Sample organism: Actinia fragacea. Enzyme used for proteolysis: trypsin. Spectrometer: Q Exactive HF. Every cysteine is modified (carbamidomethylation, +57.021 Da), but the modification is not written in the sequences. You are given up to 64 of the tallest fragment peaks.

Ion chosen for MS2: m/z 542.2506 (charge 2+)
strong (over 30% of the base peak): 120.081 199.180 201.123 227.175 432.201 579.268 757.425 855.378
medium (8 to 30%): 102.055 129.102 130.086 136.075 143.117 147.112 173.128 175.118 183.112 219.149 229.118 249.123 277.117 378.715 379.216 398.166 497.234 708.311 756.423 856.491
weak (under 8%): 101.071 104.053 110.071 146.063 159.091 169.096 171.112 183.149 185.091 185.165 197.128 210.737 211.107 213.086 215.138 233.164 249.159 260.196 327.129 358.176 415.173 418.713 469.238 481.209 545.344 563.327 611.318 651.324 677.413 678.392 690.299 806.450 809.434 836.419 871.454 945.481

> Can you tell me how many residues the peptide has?
Residues: 8.

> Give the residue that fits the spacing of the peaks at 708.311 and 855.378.
Measured gap 147.067 versus residue mass 147.068: a match to phenylalanine (F).

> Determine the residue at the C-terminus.
Arginine, R.

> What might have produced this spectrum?
EVFEFPCR
Confidence in the match: very strong, 99%

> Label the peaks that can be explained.
102.055 a1
120.081 imm F
175.118 y1
201.123 a2
211.107 b2-H2O
229.118 b2
249.123 int(FE-CO)
277.117 int(FE)
358.176 b3-H2O
415.173 y3-NH3
432.201 y3
579.268 y4
690.299 y5-H2O
708.311 y5
855.378 y6

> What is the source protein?
Lipoxygenase homology domain-containing protein 1-like (LOC116296752, A0A6P8HWB2, Actinia tenebrosa), residues 117 to 124.

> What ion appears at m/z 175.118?
The signal at m/z 175.118 corresponds to y1, namely the last residue (R), charge 1+.

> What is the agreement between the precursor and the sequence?
With a calculated m/z of 542.2500, the error comes to +1.0 ppm.